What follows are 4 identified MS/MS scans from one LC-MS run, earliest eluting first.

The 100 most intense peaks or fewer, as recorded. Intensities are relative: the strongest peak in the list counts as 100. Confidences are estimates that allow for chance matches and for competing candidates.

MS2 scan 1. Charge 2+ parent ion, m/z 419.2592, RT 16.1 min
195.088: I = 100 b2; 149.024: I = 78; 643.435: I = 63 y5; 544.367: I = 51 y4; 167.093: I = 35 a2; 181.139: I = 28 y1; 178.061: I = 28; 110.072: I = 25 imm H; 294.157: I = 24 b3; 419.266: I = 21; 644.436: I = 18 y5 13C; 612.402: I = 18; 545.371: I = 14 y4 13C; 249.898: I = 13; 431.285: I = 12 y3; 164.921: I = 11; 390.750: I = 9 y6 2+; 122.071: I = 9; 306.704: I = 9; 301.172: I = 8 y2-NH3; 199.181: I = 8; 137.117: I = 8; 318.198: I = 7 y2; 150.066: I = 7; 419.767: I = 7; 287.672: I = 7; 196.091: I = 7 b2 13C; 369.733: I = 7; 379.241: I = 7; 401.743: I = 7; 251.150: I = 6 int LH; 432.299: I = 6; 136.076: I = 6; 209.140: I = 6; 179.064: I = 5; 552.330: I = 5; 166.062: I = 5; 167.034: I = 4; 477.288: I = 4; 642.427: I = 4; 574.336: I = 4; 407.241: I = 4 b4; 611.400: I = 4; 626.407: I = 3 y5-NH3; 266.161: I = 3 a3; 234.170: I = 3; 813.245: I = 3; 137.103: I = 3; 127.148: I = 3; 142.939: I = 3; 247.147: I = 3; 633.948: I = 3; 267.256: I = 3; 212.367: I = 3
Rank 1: GHVLLHR(+6.02)
Est. probability: 0.90
Modifications: a heavy SILAC label on R7
Formula: C31[13C]6H62N14O8
Calculated monoisotopic mass: 836.5076 Da
Source protein: N(G),N(G)-dimethylarginine dimethylaminohydrolase 1 (DDAH1, O94760)
Neutral mass: 836.504 Da

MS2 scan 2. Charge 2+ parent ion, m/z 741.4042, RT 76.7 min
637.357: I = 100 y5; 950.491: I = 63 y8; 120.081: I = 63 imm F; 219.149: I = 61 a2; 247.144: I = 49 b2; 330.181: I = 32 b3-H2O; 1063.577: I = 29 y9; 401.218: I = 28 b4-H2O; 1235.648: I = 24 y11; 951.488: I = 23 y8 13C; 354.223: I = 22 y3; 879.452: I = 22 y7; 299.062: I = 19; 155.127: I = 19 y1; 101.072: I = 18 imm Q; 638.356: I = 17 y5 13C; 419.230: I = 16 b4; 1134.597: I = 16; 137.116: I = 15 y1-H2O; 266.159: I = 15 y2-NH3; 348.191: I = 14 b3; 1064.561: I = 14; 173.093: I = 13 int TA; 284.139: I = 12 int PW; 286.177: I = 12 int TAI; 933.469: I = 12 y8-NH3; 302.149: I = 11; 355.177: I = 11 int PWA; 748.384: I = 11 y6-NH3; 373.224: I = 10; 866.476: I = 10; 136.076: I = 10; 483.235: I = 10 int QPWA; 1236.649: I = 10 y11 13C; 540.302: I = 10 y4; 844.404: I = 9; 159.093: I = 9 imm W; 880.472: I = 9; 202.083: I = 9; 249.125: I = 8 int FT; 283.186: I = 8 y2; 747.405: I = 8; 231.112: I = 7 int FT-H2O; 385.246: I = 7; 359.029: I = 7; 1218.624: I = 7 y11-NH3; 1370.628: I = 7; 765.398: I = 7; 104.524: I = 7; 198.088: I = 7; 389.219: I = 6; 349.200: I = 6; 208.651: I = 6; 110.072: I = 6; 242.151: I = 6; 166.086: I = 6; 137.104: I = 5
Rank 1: VFTAIANQPWAQK(+8.01)
Est. probability: 0.99
Modifications: a heavy SILAC label on K13
Formula: C63[13C]6H104N16[15N]2O18
Calculated monoisotopic mass: 1480.7918 Da
Source protein: 26S proteasome non-ATPase regulatory subunit 5 (PSMD5, Q16401)
Neutral mass: 1480.794 Da

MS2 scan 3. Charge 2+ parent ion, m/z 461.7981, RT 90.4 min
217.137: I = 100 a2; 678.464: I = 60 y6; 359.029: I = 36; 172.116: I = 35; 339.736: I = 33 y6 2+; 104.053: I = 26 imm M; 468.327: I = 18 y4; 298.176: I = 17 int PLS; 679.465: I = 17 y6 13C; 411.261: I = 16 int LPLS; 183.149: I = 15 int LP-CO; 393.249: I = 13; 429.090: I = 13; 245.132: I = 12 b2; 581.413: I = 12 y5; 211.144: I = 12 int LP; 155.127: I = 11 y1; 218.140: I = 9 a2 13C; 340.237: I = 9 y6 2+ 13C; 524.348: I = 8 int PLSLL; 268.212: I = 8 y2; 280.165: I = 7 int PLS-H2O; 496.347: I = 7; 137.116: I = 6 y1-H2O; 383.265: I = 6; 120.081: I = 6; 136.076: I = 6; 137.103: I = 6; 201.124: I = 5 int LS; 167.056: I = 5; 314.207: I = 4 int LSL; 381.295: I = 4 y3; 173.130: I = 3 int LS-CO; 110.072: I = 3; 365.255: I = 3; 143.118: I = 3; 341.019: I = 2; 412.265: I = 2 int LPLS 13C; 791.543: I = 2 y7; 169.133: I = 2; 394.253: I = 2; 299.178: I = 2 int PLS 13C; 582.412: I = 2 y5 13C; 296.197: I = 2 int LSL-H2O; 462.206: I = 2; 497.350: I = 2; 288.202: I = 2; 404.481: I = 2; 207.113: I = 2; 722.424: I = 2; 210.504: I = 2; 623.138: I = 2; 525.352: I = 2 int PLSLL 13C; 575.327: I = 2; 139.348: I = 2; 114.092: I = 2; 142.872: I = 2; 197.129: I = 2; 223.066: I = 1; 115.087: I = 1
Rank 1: MLPLSLLK(+8.01)
Est. probability: 0.99
Modifications: a heavy SILAC label on K8
Formula: C37[13C]6H79N7[15N]2O10S
Calculated monoisotopic mass: 921.5813 Da
Source protein: U6 snRNA-associated Sm-like protein LSm4 (LSM4, Q9Y4Z0)
Neutral mass: 921.582 Da

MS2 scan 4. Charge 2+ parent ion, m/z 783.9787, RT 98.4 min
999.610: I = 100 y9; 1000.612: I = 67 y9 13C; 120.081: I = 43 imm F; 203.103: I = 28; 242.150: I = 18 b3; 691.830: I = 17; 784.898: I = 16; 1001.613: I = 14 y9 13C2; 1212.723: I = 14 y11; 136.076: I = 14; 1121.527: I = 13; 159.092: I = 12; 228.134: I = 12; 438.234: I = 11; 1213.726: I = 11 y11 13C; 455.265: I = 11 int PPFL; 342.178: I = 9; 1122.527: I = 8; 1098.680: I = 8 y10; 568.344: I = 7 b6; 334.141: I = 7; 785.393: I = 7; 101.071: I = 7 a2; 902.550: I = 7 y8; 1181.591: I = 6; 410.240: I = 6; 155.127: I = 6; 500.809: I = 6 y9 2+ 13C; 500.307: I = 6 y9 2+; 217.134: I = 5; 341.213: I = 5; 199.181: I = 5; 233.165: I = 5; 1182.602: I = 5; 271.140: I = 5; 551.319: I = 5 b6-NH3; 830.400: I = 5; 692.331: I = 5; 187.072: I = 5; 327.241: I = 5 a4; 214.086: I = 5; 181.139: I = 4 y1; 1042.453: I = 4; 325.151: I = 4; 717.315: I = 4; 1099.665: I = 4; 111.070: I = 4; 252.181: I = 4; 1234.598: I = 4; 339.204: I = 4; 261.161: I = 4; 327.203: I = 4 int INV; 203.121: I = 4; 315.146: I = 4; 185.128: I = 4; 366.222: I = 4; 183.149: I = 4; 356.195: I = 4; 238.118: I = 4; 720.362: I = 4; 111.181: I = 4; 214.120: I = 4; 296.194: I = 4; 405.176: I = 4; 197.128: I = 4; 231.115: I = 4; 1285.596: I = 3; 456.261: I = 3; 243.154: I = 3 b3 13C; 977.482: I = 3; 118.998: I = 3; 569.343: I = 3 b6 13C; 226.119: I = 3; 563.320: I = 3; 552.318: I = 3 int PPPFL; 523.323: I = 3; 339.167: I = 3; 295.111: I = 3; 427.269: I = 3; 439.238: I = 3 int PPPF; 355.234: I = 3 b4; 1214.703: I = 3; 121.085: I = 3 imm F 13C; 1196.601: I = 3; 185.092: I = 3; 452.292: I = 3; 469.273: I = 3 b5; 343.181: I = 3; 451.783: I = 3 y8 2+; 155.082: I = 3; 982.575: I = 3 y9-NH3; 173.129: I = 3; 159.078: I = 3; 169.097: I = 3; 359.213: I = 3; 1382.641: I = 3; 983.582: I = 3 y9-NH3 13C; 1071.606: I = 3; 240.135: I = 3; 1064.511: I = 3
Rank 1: GALINVPPPFLGLPR(+6.02)
Est. probability: 0.99
Modifications: a heavy SILAC label on R15
Formula: C69[13C]6H121N19O17
Calculated monoisotopic mass: 1565.9389 Da
Source protein: Valine--tRNA ligase (VARS1, P26640)
Neutral mass: 1565.943 Da

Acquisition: The sample analysed here came from Homo sapiens. Sample details: strain: SNU-1; material: cells; health: stomach cancer; fraction: fraction 7. The sample was digested using trypsin. Acquired on Q Exactive with HCD.